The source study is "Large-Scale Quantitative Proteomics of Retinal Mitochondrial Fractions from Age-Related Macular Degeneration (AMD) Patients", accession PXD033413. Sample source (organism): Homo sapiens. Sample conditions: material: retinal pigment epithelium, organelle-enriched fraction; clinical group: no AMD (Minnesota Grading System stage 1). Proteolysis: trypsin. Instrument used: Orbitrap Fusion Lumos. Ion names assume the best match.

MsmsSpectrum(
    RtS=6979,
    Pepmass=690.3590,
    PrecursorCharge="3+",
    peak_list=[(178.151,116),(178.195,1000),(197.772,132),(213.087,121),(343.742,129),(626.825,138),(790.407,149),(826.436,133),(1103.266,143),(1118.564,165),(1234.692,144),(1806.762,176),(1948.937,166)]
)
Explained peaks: 790.407 y(8), 1118.564 y(12)
Proposed sequence: GQTALGFLYASGLGVNSSQAK
Estimated confidence: 0.60